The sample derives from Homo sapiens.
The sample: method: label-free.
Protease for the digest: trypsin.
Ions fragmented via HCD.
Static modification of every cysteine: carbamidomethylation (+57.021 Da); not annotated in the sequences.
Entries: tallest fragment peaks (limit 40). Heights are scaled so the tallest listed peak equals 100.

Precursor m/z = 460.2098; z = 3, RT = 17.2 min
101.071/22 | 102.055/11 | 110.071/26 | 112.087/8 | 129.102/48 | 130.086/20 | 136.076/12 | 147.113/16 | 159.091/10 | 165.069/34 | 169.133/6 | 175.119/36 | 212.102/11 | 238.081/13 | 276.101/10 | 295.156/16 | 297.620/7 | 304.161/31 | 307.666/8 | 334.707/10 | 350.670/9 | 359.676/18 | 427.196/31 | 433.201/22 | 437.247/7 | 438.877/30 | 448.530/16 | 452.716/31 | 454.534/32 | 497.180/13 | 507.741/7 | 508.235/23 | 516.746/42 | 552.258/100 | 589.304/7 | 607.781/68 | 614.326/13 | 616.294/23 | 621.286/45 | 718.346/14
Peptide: M[Oxidation]QAQWEREER
P(correct): 0.99
Also possible: none
Mods: oxidation on M1; Formula: C56H87N19O20S; Explained intensity: 64%; Taxon: Homo sapiens
Peak labels:
y1+	175.12
y2+	304.16
y3+	433.20
y4+	589.30
y4++	295.16
y5+	718.35
y5++	359.68
y6++	452.72
y7++	516.75
y8++	552.26
y9++	616.29
b2+	276.10
y5-H2O++	350.67
y7-H2O++	507.74
y7-NH3++	508.24
y9-NH3++	607.78
b2-CH4SO+	212.10
parent-CH4SO+++	438.88
parent-NH3+++	454.53
immonium Q	101.07
immonium E	102.06
immonium R-NH3	112.09
immonium W	159.09